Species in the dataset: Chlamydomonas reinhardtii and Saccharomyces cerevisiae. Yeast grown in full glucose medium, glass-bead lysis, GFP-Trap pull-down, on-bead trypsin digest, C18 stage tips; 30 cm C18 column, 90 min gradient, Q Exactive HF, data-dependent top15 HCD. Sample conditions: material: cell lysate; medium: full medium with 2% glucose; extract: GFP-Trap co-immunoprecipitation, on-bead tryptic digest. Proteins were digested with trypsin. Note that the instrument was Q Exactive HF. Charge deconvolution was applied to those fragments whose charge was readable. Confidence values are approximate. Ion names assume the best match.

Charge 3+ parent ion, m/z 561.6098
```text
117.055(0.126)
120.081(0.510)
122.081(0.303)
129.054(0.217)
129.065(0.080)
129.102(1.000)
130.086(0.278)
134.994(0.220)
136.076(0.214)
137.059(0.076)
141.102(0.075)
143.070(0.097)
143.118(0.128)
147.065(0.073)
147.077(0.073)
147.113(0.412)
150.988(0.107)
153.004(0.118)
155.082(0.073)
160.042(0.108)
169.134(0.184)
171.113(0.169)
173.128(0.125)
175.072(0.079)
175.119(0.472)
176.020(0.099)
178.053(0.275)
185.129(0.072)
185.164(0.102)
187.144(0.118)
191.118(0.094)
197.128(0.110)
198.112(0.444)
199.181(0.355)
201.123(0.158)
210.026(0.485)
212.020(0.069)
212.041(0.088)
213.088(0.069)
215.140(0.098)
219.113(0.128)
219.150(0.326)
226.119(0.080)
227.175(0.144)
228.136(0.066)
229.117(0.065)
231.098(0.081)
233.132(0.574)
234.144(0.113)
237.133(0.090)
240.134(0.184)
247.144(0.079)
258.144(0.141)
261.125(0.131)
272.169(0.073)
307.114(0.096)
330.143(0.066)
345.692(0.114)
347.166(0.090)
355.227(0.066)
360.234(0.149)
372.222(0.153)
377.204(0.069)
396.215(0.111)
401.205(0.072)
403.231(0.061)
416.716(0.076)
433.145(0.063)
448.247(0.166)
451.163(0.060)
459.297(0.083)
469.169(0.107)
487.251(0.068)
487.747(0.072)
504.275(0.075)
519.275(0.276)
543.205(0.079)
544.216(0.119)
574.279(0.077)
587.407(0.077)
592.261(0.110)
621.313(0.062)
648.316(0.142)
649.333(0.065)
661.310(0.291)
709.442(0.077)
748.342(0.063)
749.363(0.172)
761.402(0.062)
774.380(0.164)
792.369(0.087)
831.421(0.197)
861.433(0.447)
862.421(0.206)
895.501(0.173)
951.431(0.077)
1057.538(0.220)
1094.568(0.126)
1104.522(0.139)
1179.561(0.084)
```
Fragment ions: 147.113: y1 +K | 377.204: y3 +TE | 448.247: y4 +A | 519.275: y5 +A | 648.316: y6 +E | 749.363: y7 +T | 951.431: y9 +DS | 1179.561: y11 +VE | 792.369: y14^2 +FEK | 247.144: b2 +VF | 504.275: b4 +EK | 129.102: y1-18 | 130.086: y1-17 | 258.144: y2-18 | 487.251: b4-17 | 219.150: a2 | 120.081: Imm-F
Candidate: VFEKVEDSTEAATEK 0.99
Mods: none; Formula: C72H115N17O29; Error: +1.7 ppm; Matched intensity: 25%; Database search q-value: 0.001; Protein: Multisite-specific tRNA:(cytosine-C(5))-methyltransferase (NCL1, P38205); Position in protein: 407-421; Specificity: one end was not made by the enzyme